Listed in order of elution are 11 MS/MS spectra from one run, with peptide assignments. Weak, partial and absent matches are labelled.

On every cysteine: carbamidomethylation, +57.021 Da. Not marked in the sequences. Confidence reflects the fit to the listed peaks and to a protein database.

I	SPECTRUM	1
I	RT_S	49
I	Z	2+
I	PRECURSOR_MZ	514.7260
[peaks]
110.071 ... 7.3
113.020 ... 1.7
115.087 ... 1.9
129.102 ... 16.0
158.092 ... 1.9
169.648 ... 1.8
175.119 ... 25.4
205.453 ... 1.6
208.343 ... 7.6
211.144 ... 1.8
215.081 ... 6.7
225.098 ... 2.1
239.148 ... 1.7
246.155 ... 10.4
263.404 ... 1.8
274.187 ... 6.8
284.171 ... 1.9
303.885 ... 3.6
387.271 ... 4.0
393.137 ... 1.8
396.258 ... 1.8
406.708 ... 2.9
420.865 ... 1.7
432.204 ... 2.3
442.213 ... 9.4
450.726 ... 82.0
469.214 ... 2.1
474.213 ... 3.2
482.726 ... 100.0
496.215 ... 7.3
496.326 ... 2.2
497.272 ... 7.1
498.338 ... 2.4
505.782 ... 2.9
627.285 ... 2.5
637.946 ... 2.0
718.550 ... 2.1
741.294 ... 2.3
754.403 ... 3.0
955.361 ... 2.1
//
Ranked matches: not identified
Observed mass: 1027.437 Da

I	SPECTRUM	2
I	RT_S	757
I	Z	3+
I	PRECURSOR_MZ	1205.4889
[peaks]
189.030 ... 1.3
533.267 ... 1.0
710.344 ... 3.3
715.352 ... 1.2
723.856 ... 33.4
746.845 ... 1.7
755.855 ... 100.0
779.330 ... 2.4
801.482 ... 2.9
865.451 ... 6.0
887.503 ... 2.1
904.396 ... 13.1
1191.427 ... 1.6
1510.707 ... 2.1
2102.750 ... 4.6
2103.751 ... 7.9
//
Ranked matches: unidentified
Observed mass: 3613.445 Da

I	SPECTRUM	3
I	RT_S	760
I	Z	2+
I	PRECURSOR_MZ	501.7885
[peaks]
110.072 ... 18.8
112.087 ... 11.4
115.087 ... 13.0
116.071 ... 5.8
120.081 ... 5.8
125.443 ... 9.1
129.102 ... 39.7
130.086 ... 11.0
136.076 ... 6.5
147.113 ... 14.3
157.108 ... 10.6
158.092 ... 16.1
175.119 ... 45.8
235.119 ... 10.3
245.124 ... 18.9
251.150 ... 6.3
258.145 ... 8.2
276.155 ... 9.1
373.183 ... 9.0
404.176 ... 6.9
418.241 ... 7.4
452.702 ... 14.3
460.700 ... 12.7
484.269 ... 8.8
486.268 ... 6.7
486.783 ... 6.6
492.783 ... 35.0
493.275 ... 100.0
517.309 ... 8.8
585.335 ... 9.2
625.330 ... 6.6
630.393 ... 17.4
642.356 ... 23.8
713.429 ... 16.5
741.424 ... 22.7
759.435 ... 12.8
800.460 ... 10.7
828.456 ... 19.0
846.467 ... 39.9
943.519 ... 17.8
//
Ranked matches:
1. RSLELQTR (0.65)
2. RSELLQTR (0.05)
These differ by one swap of neighbours.
Observed mass: 1001.562 Da
Labelled peaks for the leading candidate:
493.28: precursor-NH3(2+)
175.12: y1
846.47: y7
492.78: precursor-H2O(2+)
741.42: y6-H2O
828.46: b7
158.09: y1-NH3
759.44: y6
112.09: immonium R-NH3
800.46: a7
157.11: y1-H2O
517.31: y4
486.27: b4

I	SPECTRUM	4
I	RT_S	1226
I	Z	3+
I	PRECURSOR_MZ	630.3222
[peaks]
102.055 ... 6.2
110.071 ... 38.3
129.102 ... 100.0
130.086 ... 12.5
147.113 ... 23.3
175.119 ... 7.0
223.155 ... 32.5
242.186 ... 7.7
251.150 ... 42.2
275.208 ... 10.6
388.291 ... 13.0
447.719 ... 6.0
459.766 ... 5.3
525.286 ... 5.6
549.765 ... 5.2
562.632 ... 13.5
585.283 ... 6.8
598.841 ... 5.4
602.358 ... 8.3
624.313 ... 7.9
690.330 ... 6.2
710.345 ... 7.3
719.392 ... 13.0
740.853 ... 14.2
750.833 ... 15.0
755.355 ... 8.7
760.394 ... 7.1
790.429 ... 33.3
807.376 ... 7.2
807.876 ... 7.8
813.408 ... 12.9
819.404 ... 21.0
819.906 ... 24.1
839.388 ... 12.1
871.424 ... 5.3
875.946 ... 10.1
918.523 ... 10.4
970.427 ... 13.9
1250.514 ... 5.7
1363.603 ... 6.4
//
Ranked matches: none found
Observed mass: 1887.945 Da

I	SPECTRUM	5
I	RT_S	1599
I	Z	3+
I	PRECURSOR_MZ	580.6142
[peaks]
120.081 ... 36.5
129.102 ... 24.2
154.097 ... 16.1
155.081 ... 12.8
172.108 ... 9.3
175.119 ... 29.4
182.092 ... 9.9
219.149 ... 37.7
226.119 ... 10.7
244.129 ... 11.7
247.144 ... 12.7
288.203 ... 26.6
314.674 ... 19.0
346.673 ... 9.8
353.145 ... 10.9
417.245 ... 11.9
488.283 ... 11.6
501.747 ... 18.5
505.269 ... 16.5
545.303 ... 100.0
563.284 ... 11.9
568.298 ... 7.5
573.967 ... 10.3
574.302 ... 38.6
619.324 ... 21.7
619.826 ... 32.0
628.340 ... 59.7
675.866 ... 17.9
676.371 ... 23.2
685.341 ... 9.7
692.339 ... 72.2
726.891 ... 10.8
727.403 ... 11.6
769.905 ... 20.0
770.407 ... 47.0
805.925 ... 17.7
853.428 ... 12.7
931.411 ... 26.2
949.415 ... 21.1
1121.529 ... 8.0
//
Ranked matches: no reliable match
Observed mass: 1738.821 Da

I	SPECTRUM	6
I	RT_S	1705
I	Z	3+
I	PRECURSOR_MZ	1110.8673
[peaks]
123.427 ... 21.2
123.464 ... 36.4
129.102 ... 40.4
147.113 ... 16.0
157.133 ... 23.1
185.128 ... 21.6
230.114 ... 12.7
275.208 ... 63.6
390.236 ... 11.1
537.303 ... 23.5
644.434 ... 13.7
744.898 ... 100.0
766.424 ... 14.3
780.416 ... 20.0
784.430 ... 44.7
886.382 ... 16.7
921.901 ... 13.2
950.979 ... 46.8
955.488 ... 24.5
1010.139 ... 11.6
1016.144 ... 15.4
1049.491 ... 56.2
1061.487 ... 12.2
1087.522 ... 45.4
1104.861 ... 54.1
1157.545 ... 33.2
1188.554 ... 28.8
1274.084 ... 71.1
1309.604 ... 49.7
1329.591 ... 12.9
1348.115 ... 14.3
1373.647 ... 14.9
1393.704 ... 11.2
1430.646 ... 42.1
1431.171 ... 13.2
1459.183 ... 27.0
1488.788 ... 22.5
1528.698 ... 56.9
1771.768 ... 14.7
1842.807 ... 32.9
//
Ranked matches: no peptide assigned
Observed mass: 3329.580 Da

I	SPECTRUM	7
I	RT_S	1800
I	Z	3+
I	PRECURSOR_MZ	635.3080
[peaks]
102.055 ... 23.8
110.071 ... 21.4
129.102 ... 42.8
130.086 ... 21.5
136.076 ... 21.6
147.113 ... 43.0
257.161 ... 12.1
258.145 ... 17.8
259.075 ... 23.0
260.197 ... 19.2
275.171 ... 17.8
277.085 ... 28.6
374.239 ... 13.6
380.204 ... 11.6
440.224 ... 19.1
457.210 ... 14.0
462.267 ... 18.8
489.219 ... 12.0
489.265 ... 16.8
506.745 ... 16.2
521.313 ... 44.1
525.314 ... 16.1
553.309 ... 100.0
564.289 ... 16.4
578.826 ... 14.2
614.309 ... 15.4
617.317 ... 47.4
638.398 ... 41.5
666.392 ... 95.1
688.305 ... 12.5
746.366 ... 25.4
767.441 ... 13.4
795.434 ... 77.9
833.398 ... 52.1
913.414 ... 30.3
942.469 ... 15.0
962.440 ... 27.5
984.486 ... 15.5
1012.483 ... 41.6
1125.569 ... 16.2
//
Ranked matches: unknown
Observed mass: 1902.902 Da

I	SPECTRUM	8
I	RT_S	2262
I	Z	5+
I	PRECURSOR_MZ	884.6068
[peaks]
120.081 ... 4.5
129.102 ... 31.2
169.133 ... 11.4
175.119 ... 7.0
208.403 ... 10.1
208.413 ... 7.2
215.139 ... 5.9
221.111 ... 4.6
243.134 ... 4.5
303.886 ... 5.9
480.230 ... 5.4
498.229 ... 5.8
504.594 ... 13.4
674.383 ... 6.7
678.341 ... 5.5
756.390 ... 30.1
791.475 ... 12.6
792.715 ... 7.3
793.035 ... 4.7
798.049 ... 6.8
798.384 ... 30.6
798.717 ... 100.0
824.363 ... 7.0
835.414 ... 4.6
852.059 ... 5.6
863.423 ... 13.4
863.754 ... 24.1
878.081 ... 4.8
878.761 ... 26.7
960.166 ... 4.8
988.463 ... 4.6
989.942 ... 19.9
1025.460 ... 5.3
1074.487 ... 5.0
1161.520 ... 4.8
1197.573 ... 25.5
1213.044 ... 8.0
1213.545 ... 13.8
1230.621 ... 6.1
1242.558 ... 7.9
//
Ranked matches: no reliable match
Observed mass: 4417.998 Da

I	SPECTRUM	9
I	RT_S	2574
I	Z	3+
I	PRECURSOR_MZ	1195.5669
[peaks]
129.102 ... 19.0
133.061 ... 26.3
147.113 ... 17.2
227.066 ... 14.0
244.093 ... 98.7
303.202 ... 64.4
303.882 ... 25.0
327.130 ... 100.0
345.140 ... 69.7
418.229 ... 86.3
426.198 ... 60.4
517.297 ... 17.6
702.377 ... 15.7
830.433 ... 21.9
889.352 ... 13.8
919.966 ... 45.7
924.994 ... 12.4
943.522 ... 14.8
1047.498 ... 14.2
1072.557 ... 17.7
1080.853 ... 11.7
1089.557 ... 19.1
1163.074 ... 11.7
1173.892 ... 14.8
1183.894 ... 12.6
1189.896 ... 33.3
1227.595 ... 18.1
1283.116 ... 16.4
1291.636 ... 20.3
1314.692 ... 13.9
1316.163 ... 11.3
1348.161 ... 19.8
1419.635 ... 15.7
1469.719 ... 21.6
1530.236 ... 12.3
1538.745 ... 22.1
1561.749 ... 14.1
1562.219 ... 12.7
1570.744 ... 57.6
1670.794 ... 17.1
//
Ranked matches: none found
Observed mass: 3583.679 Da

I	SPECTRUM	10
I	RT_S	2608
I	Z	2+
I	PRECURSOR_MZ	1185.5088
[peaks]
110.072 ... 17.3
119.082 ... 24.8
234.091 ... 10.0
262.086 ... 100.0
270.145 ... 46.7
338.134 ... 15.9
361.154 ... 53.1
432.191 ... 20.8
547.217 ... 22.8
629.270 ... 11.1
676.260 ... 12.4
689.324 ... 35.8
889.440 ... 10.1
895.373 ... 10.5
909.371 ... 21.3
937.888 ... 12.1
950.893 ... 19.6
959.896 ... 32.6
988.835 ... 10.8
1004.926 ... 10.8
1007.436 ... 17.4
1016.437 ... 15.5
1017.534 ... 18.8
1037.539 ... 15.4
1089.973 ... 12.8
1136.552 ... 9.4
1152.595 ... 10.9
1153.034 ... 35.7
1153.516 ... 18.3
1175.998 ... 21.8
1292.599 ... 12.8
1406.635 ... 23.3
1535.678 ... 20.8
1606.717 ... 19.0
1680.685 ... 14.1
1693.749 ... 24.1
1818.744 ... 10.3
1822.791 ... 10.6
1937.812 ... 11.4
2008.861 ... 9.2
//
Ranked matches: not identified
Observed mass: 2369.003 Da

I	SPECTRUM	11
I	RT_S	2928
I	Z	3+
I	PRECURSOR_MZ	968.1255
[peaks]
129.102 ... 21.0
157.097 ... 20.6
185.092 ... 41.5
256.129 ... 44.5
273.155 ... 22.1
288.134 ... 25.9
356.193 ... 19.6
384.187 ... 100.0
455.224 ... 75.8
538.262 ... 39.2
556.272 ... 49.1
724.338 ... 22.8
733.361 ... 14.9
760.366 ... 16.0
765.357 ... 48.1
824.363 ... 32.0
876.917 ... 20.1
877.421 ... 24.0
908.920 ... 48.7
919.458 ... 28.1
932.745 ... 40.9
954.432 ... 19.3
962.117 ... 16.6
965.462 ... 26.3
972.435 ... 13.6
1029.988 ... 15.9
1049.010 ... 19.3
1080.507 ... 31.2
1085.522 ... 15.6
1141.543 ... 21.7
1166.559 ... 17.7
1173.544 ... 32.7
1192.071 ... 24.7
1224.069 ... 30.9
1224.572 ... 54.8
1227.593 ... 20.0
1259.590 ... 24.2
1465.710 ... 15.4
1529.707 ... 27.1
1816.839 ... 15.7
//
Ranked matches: unassigned
Observed mass: 2901.355 Da

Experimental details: The sample derives from Homo sapiens. Sample conditions: material: right atrium biopsy; clinical group: mitral valve regurgitation; fraction: 10. The sample was digested using trypsin. Instrument and fragmentation method: Q Exactive, HCD.